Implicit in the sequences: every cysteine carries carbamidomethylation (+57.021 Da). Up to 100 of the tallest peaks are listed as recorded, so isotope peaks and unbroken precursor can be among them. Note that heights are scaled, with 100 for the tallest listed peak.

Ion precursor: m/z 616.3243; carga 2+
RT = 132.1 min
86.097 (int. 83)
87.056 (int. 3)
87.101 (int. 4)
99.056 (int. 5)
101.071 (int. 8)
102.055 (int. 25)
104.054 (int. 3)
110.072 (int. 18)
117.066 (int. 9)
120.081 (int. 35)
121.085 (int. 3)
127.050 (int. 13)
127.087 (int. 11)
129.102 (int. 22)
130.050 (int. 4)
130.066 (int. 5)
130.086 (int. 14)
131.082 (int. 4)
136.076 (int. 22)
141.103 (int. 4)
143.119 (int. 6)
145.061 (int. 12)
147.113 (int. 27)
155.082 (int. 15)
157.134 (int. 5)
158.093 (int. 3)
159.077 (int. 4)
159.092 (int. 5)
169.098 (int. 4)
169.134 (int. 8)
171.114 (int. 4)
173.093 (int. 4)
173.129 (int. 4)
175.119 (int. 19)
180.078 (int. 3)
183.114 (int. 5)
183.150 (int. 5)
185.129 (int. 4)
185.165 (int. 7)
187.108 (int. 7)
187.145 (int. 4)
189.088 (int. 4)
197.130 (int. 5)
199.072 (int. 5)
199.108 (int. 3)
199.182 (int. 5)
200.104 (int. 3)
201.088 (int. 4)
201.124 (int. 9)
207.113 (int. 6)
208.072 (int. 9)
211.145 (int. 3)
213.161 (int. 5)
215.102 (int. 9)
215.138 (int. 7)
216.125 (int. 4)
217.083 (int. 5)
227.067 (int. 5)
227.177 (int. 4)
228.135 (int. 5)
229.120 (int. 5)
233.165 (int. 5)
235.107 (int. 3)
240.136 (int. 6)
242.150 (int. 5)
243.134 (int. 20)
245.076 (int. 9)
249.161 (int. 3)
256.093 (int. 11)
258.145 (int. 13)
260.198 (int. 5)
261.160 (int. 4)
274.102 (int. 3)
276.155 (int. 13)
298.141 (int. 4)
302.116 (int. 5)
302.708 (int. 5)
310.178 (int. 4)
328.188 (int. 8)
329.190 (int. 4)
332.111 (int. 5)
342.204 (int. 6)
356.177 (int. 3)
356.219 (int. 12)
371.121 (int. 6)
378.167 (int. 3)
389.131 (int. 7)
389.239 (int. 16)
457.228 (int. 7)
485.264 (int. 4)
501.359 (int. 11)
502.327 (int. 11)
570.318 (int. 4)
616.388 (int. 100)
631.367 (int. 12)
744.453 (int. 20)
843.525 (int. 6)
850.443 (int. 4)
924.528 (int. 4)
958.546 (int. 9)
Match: GSEDVLEILEK
Assignment confidence: 0.99
Elemental formula: C53H90N12O21; Theoretical neutral mass: 1230.6343 Da; Mass error: -0.2 ppm; Matched intensity: 41%; Bonds covered: 9 of 10; Taxon: Caenorhabditis elegans; Order not fixed by the main ion series: G1-S2
Fragment assignments:
m/z 86.10: Imm-L/I
m/z 87.10: Imm-L/I 13C
m/z 102.06: Imm-E
m/z 117.07: a(2)+
m/z 127.05: b(2)-H2O+
m/z 129.10: y(1)-H2O+
m/z 130.09: y(1)-NH3+
m/z 145.06: b(2)+
m/z 147.11: y(1)+
m/z 256.09: b(3)-H2O+
m/z 258.15: y(2)-H2O+
m/z 274.10: b(3)+
m/z 276.16: y(2)+
m/z 328.19: DVL internal
m/z 329.19: DVL internal 13C
m/z 332.11: SED internal
m/z 342.20: VLE internal
m/z 356.22: LEI internal
m/z 371.12: b(4)-H2O+
m/z 389.13: b(4)+
m/z 389.24: y(3)+
m/z 457.23: EDVL internal
m/z 485.26: EILE internal
m/z 502.33: y(4)+
m/z 631.37: y(5)+
m/z 744.45: y(6)+
m/z 843.53: y(7)+
m/z 958.55: y(8)+

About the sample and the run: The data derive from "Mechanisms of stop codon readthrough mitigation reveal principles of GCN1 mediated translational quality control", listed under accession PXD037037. Species listed for the study: Caenorhabditis elegans and Homo sapiens. For digestion, trypsin was used. The peptide ions were fragmented by HCD; the mass spectrometer was Q Exactive HF.